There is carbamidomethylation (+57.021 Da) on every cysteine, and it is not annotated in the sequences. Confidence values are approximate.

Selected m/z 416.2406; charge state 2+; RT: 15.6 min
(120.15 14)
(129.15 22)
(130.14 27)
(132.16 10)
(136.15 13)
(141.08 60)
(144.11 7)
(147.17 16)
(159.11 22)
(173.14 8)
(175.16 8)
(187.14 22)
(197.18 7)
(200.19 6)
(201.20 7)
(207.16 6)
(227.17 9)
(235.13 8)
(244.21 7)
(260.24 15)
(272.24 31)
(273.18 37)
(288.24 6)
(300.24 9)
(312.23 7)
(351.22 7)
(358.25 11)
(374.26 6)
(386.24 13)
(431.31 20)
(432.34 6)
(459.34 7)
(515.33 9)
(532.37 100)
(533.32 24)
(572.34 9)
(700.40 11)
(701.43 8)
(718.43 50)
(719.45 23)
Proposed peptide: IWTGNLK
Certainty: 99%
Competing matches: none
PTMs: none
Elemental formula: C39H62N10O10
Calculated monoisotopic mass: 830.4650 Da
Matched intensity: 58%
Bond coverage: 6 of 6
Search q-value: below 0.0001
Species: Nitrosopumilus maritimus
Residues the ladder does not order: none
Identified fragments:
* 147.17 = y_1
* 260.24 = y_2
* 374.26 = y_3
* 431.31 = y_4
* 532.37 = y_5
* 718.43 = y_6
* 300.24 = b_2
* 572.34 = b_5
* 129.15 = y_1-H2O
* 130.14 = y_1-NH3
* 515.33 = y_5-NH3
* 700.40 = y_6-H2O
* 272.24 = a_2
* 159.11 = immonium W
* 432.34 = y_4 13C
* 533.32 = y_5 13C
* 719.45 = y_6 13C

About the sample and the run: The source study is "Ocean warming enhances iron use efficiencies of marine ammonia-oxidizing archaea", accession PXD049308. This one is from Nitrosopumilus maritimus SCM1. Cleaved with trypsin. The peptides were measured on Orbitrap Fusion. The fragment scans are low resolution (about ±0.5 m/z).